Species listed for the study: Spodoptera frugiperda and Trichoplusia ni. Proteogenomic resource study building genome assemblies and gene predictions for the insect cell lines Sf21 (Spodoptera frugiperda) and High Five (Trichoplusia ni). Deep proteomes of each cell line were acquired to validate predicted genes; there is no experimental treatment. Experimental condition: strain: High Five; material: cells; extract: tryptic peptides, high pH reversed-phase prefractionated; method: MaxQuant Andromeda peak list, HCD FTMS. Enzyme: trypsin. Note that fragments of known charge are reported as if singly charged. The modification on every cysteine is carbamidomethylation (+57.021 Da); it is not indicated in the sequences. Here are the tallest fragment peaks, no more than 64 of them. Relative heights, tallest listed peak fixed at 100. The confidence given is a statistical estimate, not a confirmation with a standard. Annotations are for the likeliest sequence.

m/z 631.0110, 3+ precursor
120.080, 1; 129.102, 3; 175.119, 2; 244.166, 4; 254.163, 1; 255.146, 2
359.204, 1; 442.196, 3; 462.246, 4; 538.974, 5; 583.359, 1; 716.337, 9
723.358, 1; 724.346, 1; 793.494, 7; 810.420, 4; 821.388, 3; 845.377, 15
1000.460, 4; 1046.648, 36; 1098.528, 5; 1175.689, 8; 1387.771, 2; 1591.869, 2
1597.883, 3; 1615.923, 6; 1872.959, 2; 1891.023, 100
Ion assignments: 1891.023 is precursor | 1046.648 is y9 | 845.377 is b7 | 716.337 is b6 | 1175.689 is y10 | 793.494 is y7 | 538.974 is y14(3+) | 1098.528 is b9 | 1597.883 is y14-NH3 | 255.146 is y2-NH3 | 1387.771 is y12 | 175.119 is y1 | 120.080 is imm. F | 583.359 is y5 | 254.163 is y2-H2O
Peptide: FEARPDEPRPLPTLPR (prob. 90%)
PTMs: none
Elemental formula: C85H135N25O24
Theoretical neutral mass: 1890.0112 Da
Precursor error: -0.0 ppm
Bonds covered: 7 of 15
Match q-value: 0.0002
Source protein: Transcriptional regulator ATRX homolog isoform X1 (LOC113495805, A0A7E5VQI4)
Neutral mass: 1890.011 Da
Residues the ladder does not order: F1-E2, A3-R4, P5-D6, P8-R9, P10-L11, P12-P15